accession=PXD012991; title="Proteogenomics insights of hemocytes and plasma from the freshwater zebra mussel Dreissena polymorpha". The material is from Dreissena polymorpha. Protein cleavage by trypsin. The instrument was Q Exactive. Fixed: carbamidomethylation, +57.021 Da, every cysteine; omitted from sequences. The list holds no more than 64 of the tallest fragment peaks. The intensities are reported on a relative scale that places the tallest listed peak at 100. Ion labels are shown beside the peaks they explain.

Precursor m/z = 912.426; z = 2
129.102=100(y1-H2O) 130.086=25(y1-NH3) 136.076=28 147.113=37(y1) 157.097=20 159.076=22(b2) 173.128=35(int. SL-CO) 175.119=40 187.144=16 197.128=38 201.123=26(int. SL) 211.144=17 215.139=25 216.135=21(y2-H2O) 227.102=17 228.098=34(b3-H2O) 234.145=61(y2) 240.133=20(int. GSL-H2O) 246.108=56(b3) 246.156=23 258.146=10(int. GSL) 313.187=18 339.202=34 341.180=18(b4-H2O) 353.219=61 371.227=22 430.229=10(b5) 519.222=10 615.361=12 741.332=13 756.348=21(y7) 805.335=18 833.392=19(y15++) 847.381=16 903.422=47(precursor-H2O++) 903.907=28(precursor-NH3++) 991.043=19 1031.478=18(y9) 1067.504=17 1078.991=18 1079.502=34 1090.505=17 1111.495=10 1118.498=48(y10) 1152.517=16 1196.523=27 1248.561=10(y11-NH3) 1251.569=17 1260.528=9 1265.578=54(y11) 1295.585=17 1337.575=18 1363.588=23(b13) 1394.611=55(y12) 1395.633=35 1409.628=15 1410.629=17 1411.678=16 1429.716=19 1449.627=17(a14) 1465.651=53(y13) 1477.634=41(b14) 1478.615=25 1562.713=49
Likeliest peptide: TGSLAEFSFQSGENISK with a sodium ion in place of a proton (+21.982 Da) (unlocalised)
Match confidence: 0.90
Protein match: Jacalin-type lectin domain-containing protein (DPMN_032081, A0A9D4M163); Organism: Dreissena polymorpha; Precursor neutral mass: 1822.837 Da